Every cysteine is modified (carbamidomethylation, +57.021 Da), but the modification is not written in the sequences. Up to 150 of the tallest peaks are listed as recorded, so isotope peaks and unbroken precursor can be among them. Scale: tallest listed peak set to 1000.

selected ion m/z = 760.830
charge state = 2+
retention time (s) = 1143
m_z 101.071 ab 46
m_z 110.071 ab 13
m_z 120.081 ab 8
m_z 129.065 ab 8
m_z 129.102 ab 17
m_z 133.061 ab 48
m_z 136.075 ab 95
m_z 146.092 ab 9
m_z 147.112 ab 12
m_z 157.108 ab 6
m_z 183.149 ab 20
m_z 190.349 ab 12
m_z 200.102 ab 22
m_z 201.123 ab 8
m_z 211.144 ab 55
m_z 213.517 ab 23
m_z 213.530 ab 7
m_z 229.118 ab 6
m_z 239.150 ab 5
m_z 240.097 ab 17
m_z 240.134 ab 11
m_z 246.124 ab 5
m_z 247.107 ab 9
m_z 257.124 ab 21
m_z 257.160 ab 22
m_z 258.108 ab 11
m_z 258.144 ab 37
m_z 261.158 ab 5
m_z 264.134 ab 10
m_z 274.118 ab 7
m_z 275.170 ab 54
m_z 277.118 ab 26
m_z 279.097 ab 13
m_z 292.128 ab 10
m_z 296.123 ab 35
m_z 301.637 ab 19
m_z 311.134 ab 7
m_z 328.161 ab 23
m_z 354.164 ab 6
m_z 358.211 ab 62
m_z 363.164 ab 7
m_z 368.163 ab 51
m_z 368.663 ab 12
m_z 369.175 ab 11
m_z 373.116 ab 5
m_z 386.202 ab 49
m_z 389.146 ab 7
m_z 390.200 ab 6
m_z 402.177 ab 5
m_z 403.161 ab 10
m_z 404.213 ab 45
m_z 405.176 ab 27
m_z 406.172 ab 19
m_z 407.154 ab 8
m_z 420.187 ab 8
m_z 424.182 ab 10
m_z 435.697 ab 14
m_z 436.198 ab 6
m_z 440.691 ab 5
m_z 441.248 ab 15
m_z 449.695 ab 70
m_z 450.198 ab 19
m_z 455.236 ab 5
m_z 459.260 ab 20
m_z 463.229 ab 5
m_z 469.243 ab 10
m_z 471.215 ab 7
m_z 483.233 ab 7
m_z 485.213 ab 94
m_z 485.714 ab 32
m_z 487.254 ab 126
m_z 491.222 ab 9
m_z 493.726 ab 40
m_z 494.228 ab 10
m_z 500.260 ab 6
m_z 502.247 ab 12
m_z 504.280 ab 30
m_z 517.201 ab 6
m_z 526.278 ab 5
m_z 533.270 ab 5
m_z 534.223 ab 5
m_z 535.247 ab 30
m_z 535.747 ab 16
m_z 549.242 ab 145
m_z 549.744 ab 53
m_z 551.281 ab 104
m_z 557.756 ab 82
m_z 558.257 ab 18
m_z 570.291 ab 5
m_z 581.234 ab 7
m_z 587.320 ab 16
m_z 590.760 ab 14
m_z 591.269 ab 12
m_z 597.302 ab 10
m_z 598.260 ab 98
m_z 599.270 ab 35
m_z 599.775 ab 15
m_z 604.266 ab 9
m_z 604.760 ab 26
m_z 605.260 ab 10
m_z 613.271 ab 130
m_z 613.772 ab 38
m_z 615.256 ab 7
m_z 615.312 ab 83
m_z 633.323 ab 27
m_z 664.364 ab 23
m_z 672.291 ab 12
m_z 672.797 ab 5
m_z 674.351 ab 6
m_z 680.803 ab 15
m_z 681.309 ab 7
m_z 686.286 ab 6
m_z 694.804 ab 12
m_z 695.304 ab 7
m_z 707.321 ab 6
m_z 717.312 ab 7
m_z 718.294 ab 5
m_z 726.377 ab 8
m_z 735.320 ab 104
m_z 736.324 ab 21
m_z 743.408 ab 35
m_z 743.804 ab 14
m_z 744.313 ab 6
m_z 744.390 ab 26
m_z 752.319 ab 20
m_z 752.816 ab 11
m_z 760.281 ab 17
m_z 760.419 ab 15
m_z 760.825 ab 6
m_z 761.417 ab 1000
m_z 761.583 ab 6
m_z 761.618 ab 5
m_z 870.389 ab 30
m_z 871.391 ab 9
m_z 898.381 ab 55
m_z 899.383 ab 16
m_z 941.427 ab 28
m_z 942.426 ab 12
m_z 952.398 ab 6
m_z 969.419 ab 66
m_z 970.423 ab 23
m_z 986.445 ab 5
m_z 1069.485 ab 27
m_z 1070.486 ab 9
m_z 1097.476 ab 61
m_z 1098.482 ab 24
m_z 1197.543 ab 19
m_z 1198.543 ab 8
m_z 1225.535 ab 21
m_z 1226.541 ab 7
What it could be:
- RYYDHYAQQYN, 99%
Formula: C69H89N19O21
Share of listed intensity explained: 41%
Backbone bonds with an ion: 8 of 10
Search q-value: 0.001
Measured neutral mass: 1519.645 Da
Assigned peaks:
| m/z | ion |
|---|---|
| 101.071 | immonium Q |
| 110.071 | immonium H |
| 133.061 | y1 |
| 136.075 | immonium Y |
| 200.102 | AQ internal |
| 257.124 | QQ internal |
| 264.134 | QY-CO internal |
| 279.097 | y2-NH3 |
| 292.128 | QY internal |
| 296.123 | y2 |
| 328.161 | AQQ internal |
| 363.164 | YAQ internal |
| 368.163 | b5^2 |
| 368.663 | b5^2 isotope |
| 406.172 | y3-H2O |
| 407.154 | y3-NH3 |
| 420.187 | QQY internal |
| 424.182 | y3 |
| 440.691 | b6-H2O^2 |
| 449.695 | b6^2 |
| 450.198 | b6^2 isotope |
| 455.236 | a3 |
| 483.233 | b3 |
| 485.213 | b7^2 |
| 485.714 | b7^2 isotope |
| 491.222 | YAQQ internal |
| 549.242 | b8^2 |
| 549.744 | b8^2 isotope |
| 581.234 | b4-NH3 |
| 598.260 | b4 |
| 604.266 | b9-H2O^2 |
| 604.760 | b9-NH3^2 |
| 605.260 | b9-NH3^2 isotope |
| 613.271 | b9^2 |
| 613.772 | b9^2 isotope |
| 686.286 | b10-NH3^2 |
| 694.804 | b10^2 |
| 695.304 | b10^2 isotope |
| 707.321 | a5 |
| 717.312 | b5-H2O |
| 718.294 | b5-NH3 |
| 735.320 | b5 |
| 736.324 | b5 isotope |
| 752.319 | parent-NH3^2 |
| 752.816 | parent-NH3^2 isotope |
| 760.825 | parent^2 |
| 870.389 | a6 |
| 871.391 | a6 isotope |
| 898.381 | b6 |
| 899.383 | b6 isotope |
| 941.427 | a7 |
| 942.426 | a7 isotope |
| 952.398 | b7-NH3 |
| 969.419 | b7 |
| 970.423 | b7 isotope |
| 1069.485 | a8 |
| 1070.486 | a8 isotope |
| 1097.476 | b8 |
| 1098.482 | b8 isotope |
| 1197.543 | a9 |
| 1198.543 | a9 isotope |
| 1225.535 | b9 |
| 1226.541 | b9 isotope |

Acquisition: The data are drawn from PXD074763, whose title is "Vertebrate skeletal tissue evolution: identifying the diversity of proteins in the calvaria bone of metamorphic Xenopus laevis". Taxon: Xenopus laevis. Conditions of this sample: material: calvaria bone (frontoparietal); time: stage NF60 (metamorphic tadpole). Digestion was done with trypsin. The instrument was Q Exactive HF-X, and the fragmentation method was HCD.